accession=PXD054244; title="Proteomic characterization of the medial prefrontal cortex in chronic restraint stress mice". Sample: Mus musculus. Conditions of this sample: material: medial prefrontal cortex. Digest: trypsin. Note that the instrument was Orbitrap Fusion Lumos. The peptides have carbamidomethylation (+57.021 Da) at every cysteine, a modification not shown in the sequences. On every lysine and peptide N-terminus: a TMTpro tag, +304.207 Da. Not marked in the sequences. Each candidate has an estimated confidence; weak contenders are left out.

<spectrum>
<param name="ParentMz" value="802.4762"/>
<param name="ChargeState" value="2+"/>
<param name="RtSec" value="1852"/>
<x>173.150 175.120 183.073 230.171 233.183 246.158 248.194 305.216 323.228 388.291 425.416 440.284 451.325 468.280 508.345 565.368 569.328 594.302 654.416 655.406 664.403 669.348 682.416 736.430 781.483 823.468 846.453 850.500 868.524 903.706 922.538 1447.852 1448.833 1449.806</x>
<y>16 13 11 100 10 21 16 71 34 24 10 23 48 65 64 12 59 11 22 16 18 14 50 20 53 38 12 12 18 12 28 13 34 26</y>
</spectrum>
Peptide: YTIVSGNNK (prob. 0.99)
Mods: only the fixed ones; Formula: C59[13C]14H120N14[15N]4O21; Share of listed intensity explained: 54%; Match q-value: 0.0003; Species: Mus musculus; Neutral mass: 1602.938 Da
Annotation: 451.325 is y1; 565.368 is y2; 736.430 is y4; 823.468 is y5; 922.538 is y6; 468.280 is b1; 569.328 is b2; 682.416 is b3; 781.483 is b4; 868.524 is b5; 664.403 is b3-18; 850.500 is b5-18; 440.284 is a1; 654.416 is a3; 305.216 is tag ion